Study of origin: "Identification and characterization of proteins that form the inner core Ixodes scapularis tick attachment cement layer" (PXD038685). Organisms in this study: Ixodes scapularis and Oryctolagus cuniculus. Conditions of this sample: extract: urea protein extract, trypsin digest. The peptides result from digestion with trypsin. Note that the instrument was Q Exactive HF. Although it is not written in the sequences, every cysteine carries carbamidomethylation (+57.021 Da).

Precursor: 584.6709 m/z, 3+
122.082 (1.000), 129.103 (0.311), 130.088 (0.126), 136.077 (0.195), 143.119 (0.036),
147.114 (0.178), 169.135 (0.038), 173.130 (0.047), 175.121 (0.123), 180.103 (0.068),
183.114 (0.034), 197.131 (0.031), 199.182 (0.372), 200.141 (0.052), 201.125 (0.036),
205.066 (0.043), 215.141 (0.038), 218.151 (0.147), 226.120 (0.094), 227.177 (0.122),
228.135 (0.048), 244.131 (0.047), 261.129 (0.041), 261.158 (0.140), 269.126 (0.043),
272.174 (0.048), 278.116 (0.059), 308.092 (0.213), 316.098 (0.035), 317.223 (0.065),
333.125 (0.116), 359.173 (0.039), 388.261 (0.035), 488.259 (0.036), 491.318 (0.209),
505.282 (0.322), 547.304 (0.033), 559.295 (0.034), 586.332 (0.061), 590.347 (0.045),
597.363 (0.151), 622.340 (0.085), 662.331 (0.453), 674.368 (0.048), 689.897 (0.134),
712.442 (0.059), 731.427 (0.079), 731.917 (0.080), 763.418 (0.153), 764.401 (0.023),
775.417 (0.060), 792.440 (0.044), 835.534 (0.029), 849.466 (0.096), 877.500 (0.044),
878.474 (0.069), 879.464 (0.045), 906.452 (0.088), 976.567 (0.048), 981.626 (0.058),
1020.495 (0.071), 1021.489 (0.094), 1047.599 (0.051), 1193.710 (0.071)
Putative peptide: LLM(+15.99)GQPDLRPQVAVAK (confidence 0.99)
Modifications: oxidation on M3; Molecular formula: C77H134N22O22S; Monoisotopic mass: 1750.9764 Da; Mass error: +8.3 ppm; Cleavages seen: 9 of 15; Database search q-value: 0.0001; Residues the ladder does not order: G4-Q5, P6-D7, L8-R9, P10-V12
Labelled peaks: 129.103 is y1-H2O+ | 130.088 is y1-NH3+ | 147.114 is y1+ | 199.182 is a2+ | 200.141 is y2-H2O+ | 201.125 is y2-NH3+ | 218.151 is y2+ | 227.177 is b2+ | 317.223 is y3+ | 333.125 is internal M(+15.99)GQ | 388.261 is y4+ | 491.318 is y9++ | 559.295 is b5+ | 597.363 is y11++ | 674.368 is b12-NH3++ | 689.897 is y13++ | 712.442 is y7+ | 763.418 is y14++ | 976.567 is b9-CH4SO+ | 981.626 is y9+ | 1193.710 is y11+
Probably co-isolated: YNLRDPFNK/2 at m/z 583.81, with 261.158 is y2+ | 278.116 is b2+ | 505.282 is y4+ | 547.304 is b4+ | 662.331 is b5+ | 906.452 is b7+ | 1020.495 is b8+